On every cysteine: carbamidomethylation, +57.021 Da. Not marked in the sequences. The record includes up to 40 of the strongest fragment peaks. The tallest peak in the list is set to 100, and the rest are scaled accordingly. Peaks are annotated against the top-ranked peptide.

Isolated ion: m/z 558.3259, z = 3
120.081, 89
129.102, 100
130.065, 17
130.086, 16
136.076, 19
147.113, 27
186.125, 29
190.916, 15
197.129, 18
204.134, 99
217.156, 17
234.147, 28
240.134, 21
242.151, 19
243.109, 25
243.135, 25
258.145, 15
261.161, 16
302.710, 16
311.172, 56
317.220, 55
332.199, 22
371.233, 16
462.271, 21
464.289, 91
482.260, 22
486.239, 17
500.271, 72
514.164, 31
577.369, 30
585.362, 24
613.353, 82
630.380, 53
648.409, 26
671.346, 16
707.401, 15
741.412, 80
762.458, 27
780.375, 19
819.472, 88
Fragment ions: y1 +K at 147.113, y2 +G at 204.134, y3 +I at 317.220, y4 +F at 464.289, y5 +L at 577.369, y6 +A at 648.409, y7 +N at 762.458, y8 +G at 819.472, b2 +KE at 258.145, b3 +L at 371.233, b4 +E at 500.271, b5 +L at 613.353, b6 +Q at 741.412, y1-H2O at 129.102, y1-NH3 at 130.086, y2-H2O at 186.125, b2-H2O at 240.134, b4-H2O at 482.260, a5 at 585.362, int LQ at 242.151, int GNA at 243.109, int EL at 243.135, int LF at 261.161, int ALF at 332.199, immonium F at 120.081
Best match: KELELQIGNALFIGK 99%
Modified residues: none | Bond coverage: 13 of 14 | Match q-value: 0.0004 | Protein match: Thyroxine-binding globulin (SERPINA7, P05543) | Protein's organism: Homo sapiens | Neutral mass: 1671.956 Da

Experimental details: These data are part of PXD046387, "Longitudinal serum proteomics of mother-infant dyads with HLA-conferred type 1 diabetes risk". The origin of the sample is Homo sapiens. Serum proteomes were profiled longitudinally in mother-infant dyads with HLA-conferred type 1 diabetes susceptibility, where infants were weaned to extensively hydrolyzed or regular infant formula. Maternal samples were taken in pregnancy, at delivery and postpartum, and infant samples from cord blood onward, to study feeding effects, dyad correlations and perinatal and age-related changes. Experimental condition: material: serum; clinical group: HLA-conferred type 1 diabetes risk. The proteins had been digested by trypsin. MS/MS on Q Exactive HF, fragmentation by HCD.